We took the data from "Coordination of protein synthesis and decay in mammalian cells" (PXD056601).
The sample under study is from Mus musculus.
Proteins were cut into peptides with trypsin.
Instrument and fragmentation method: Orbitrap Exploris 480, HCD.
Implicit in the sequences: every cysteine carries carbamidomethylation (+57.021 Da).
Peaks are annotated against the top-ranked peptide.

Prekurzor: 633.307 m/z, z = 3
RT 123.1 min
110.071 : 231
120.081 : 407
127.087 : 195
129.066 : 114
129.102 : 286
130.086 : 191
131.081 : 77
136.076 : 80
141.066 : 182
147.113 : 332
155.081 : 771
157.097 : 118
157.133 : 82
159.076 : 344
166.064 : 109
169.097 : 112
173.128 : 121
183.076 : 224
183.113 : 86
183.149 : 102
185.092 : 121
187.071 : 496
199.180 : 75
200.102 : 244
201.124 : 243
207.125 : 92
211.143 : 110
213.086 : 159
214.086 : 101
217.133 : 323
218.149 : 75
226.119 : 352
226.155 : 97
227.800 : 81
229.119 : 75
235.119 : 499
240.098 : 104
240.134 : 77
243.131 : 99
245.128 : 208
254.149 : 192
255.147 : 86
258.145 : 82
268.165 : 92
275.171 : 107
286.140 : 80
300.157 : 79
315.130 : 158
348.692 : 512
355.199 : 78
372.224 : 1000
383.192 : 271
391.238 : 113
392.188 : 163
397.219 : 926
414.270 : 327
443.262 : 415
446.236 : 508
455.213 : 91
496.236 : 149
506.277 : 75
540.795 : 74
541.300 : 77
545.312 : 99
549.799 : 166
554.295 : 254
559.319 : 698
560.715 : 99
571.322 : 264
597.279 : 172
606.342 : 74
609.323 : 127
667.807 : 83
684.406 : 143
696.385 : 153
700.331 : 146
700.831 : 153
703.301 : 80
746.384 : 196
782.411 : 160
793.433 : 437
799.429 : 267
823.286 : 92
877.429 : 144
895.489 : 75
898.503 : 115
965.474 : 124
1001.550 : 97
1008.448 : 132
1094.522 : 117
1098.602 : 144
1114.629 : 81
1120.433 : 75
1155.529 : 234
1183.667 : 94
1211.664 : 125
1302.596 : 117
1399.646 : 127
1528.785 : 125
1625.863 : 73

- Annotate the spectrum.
  y1 +K = 147.113, y4 +GYE = 496.236, y5 +L = 609.323, y6 +H = 746.384, y7 +M = 877.429, y8 +M = 1008.448, y9 +F = 1155.529, y10 +F = 1302.596, y11 +P = 1399.646, y11 2+ = 700.331, b2 +AQ = 200.102, b3 +D = 315.130, y1-H2O = 129.102, y1-NH3 = 130.086, y2-H2O = 258.145, b2-NH3 = 183.076, imm H = 110.071, imm F = 120.081, imm Y = 136.076, y11 2+ 13C = 700.831

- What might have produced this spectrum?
  AQDALPFFMMHLGYEK, probability 0.99
Further peaks fit a co-eluting peptide: IPSAELRPLFSILEGDPHISSPR (4+), giving b2 = 211.143, y4 = 446.236, y5 = 559.319, y7 = 793.433, y9 = 965.474, y10 = 1094.522